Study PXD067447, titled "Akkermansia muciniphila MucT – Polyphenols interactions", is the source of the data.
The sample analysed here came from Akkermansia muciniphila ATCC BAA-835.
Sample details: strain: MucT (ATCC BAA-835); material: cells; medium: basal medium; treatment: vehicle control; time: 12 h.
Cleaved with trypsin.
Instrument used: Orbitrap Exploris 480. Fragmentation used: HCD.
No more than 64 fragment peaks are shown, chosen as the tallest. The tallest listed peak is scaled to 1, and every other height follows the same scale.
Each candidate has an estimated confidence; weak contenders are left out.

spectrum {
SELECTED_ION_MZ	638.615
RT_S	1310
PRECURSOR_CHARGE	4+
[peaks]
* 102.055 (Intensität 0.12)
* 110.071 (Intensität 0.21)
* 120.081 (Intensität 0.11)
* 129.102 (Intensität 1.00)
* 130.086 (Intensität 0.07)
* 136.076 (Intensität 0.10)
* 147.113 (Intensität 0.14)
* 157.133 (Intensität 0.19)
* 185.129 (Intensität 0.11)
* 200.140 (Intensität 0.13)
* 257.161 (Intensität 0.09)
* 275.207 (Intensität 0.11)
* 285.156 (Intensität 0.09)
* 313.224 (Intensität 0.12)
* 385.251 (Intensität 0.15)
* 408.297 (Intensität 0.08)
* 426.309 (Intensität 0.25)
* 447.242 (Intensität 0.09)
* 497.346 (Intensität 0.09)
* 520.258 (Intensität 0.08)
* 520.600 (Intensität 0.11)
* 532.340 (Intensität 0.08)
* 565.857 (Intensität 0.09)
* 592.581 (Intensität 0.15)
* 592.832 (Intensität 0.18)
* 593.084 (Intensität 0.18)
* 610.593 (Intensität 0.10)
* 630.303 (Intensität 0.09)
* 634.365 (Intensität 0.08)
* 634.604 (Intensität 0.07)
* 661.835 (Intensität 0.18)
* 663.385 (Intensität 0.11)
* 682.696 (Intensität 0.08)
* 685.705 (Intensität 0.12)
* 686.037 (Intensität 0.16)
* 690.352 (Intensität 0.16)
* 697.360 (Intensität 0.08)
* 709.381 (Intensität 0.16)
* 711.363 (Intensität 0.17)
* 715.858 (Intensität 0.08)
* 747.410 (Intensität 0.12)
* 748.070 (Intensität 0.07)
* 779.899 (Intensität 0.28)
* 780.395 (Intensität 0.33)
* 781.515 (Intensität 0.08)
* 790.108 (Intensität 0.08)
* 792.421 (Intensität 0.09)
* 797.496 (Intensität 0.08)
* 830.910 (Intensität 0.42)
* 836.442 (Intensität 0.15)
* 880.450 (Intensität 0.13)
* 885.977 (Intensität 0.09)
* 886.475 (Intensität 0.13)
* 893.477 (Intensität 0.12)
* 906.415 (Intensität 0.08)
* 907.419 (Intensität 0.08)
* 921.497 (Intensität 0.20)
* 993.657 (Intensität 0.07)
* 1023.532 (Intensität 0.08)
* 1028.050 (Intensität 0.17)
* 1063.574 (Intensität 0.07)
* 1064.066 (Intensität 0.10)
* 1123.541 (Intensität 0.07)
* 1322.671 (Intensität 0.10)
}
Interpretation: LAKLAGGVAVIHVGAATETEMKEKK
Est. probability: 0.99
PTMs: none | Monoisotopic mass: 2550.4203 Da | Matched intensity: 70% | Backbone bonds with an ion: 16 of 24 | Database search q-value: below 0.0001 | Organism: Akkermansia muciniphila
Annotation: 147.113: y1 | 275.207: y2 | 532.340: y4 | 663.385: y5 | 792.421: y6 | 893.477: y7 | 447.242: y7(2+) | 1322.671: y12 | 661.835: y12(2+) | 711.363: y13(2+) | 779.899: y14(2+) | 836.442: y15(2+) | 885.977: y16(2+) | 921.497: y17(2+) | 1028.050: y20(2+) | 685.705: y20(3+) | 1063.574: y21(2+) | 709.381: y21(3+) | 592.581: y23(4+) | 185.129: b2 | 313.224: b3 | 426.309: b4 | 497.346: b5 | 993.657: b11 | 565.857: b12(2+) | 129.102: y1-18 | 130.086: y1-17 | 408.297: b4-18 | 157.133: a2 | 200.140: int. AK | 285.156: int. AGGV | 102.055: Imm-E | 110.071: Imm-H | 592.832: y23(4+) 13C | 593.084: y23(4+) 13C2 | 686.037: y20(3+) 13C | 780.395: y14(2+) 13C | 886.475: y16(2+) 13C | 1064.066: y21(2+) 13C